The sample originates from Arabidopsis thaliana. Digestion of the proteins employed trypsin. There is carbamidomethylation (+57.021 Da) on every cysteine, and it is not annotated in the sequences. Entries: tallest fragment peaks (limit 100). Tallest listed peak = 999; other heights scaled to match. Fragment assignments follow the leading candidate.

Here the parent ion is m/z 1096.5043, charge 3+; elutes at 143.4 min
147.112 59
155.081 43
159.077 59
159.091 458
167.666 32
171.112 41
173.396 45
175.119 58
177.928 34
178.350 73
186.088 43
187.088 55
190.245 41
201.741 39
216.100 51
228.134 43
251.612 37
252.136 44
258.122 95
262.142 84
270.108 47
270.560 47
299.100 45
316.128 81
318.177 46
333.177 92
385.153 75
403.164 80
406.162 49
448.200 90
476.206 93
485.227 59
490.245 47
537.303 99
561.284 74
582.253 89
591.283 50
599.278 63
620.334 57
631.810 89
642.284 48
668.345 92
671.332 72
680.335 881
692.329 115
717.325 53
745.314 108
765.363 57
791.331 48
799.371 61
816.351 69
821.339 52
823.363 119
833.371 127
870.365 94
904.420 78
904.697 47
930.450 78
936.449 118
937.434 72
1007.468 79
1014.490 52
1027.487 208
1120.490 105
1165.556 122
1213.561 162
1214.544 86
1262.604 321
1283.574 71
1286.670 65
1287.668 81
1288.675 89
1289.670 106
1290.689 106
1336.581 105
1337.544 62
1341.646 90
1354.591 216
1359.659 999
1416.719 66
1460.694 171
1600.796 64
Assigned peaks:
  147.112 y1 +K
  262.142 y2 +D
  333.177 y3 +A
  448.200 y4 +D
  561.284 y5 +L
  692.329 y6 +M
  823.363 y7 +M
  936.449 y8 +L
  1165.556 y11 +GTA
  1262.604 y12 +P
  631.810 y12²⁺
  1359.659 y13 +P
  680.335 y13²⁺
  1460.694 y14 +T
  171.112 b2 +LG
  485.227 b5 +ENA
  599.278 b6 +N
  833.371 b8 +YA
  904.420 b9 +A
  1120.490 b11 +SE
  1283.574 b12 +Y
  1354.591 b13 +A
  1341.646 y13-H2O
  671.332 y13-H2O²⁺
  1600.796 y16-H2O
  582.253 b6-NH3
  745.314 b7-NH3
  816.351 b8-NH3
  1336.581 b13-H2O
  1337.544 b13-NH3
  155.081 internal-PG
  159.077 internal-AS
  186.088 internal-NA
  252.136 internal-PPG
  258.122 internal-AW
  316.128 internal-WE
  537.303 internal-PPGTAL
  159.091 imm W
Leading candidate: LGENANYAASEYAWESATPPGTALMMLDADK
Certainty: firm, 99%
Not ruled out: none
Molecular formula: C143H215N35O50S2; Theoretical neutral mass: 3286.4798 Da; Share of listed intensity explained: 66%; Cleavages seen: 20 of 30; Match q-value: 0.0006; Observed mass: 3286.491 Da; Cleavage: one end was not made by the enzyme; Residues whose order the peaks leave open: L1-G2, E3-A5, Y7-A8, S10-E11, W14-A17, G21-A23